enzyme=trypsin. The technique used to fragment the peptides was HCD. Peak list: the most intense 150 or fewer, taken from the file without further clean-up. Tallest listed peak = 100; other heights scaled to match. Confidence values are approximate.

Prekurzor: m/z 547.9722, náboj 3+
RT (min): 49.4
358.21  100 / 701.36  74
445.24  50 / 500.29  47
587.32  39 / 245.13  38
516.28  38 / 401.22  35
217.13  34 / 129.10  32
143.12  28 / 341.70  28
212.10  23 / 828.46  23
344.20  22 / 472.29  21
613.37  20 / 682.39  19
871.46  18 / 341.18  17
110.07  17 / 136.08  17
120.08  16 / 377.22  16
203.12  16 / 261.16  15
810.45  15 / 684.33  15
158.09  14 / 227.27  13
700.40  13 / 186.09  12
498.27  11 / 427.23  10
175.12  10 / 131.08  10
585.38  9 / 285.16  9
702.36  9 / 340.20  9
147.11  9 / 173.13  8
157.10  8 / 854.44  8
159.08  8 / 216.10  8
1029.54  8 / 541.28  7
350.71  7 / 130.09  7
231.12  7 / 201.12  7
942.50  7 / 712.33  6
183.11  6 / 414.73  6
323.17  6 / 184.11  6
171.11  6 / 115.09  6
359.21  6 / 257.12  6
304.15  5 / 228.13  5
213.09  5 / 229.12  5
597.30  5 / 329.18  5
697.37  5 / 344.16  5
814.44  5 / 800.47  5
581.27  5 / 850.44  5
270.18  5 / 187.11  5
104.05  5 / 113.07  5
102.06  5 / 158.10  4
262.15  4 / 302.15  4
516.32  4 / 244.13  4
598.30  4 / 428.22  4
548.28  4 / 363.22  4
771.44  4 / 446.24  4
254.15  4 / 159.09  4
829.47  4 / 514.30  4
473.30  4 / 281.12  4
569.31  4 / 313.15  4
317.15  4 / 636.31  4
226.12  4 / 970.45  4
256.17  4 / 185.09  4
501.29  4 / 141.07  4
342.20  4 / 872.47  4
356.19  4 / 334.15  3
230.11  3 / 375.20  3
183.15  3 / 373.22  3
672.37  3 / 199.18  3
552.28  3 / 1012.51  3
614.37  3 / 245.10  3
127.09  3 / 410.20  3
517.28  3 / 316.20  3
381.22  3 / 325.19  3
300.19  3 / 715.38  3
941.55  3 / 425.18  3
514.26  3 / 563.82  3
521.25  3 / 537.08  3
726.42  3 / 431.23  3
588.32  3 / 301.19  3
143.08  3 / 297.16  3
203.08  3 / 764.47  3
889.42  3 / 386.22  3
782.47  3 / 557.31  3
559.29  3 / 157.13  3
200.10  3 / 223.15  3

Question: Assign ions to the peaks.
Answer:
115.09,AA-CO internal
120.08,F immonium
129.10,y1-H2O
130.09,y1-NH3
131.08,y2++
141.07,SA-H2O internal
143.08,AA internal
143.12,GI-CO internal
147.11,y1
157.10,VG internal
158.09,NA-CO internal
159.08,SA internal
171.11,GI internal
173.13,LS-CO internal
183.11,LS-H2O internal
184.11,PN-CO internal
185.09,SP internal
186.09,NA internal
201.12,LS internal
212.10,PN internal
216.10,SAG internal
217.13,a2
228.13,IN internal
230.11,AAS internal
244.13,y2-NH3
245.13,b2
256.17,VGV internal
257.12,NAA internal
261.16,y2
270.18,GVL internal
285.16,y6-H2O++
300.19,VLS internal
316.20,a3
329.18,LSAG internal
340.20,y3-H2O
341.18,y3-NH3
344.16,NAAS internal
344.20,b3
356.19,AGIN internal
358.21,y3
359.21,y3 M+1
373.22,a4
401.22,b4
427.23,y4-H2O
428.22,y4-NH3
445.24,y4
446.24,y4 M+1
472.29,a5
473.30,a5 M+1
498.27,y5-H2O
500.29,b5
501.29,b5 M+1
516.28,y5
517.28,y5 M+1
569.31,y6-H2O
585.38,a6
587.32,y6
588.32,y6 M+1
613.37,b6
614.37,b6 M+1
682.39,b7-H2O
684.33,y7-NH3
700.40,b7
701.36,y7
702.36,y7 M+1
771.44,b8
800.47,a9
810.45,b9-H2O
814.44,y8
828.46,b9
829.47,b9 M+1
854.44,y9-NH3
871.46,y9
872.47,y9 M+1
941.55,b10
942.50,y10
1012.51,y11-NH3
1029.54,y11

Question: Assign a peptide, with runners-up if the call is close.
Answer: PFVGVLSAGINAASPNK
Estimated confidence: 0.99

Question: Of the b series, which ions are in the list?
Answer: b2, b3, b4, b5, b6, b7, b8, b9 and b10.

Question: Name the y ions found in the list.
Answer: y1, y2, y3, y4, y5, y6, y7, y8, y9, y10 and y11.

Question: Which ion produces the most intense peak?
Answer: Ion: y3. m/z: 358.21. Corresponds to the last 3 residues (PNK), charge 1+.

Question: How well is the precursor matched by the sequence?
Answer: Error in ppm: +3.8 (calculated m/z 547.9701).